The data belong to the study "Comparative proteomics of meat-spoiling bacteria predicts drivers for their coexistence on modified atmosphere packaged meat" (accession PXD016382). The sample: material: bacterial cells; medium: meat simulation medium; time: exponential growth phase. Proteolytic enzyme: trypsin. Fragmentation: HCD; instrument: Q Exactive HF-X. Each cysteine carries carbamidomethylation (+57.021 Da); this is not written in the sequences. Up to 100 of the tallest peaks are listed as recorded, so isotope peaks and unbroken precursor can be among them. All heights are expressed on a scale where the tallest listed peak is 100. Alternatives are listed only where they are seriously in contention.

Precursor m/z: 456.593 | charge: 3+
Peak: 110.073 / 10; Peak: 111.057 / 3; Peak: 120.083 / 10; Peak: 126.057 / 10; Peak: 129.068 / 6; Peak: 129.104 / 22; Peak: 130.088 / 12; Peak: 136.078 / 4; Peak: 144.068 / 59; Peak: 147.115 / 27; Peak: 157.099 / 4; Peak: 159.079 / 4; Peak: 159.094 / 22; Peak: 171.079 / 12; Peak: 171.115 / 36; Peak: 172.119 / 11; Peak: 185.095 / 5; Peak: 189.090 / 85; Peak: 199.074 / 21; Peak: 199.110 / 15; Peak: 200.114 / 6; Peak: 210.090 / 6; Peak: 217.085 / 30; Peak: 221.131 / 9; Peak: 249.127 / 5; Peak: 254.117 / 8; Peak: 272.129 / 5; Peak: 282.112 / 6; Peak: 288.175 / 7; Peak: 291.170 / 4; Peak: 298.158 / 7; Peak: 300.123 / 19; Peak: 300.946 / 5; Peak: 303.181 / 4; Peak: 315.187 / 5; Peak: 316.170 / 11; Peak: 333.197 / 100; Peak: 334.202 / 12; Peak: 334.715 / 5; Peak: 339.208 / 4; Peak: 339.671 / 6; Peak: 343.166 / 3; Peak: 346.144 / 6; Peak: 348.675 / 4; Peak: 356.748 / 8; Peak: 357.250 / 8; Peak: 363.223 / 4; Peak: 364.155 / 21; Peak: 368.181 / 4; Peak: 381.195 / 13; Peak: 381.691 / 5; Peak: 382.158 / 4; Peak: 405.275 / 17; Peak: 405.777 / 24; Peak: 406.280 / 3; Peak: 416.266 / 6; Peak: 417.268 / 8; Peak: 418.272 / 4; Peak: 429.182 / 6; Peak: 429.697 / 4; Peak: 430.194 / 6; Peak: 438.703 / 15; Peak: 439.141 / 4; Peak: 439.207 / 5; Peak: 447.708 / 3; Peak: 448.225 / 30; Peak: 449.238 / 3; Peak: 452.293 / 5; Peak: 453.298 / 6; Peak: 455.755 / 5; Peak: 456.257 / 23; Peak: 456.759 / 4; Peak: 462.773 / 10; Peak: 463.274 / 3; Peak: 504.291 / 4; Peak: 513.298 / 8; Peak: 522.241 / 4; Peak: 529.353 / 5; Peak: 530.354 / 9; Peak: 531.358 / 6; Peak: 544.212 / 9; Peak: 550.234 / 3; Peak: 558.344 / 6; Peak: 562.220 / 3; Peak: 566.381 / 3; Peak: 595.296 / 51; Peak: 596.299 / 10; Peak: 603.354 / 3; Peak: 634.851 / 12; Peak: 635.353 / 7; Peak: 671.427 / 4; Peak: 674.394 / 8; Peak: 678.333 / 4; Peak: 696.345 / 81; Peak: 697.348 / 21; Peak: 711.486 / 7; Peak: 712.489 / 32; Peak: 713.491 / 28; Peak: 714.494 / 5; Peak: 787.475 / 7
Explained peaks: y1 147.115, y3 291.170, y6 603.354, y7 674.394, y8 787.475, y9^2+ 462.773, y10^2+ 513.298, y12^2+ 634.851, b2 157.099, y1-NH3 130.088, y10-H2O^2+ 504.291, a2 129.104, a3 315.187, Imm-H 110.073, Imm-W 159.094, y9^2+ isotope 463.274, y12^2+ isotope 635.353
Assignment: VGWTHLAVNVGSK
Match confidence: 90%
Elemental formula: C62H98N18O17
Theoretical neutral mass: 1366.7357 Da
Taxon: Brochothrix thermosphacta
Measured neutral mass: 1366.757 Da
Residues whose order the peaks leave open: V8-V10, G11-S12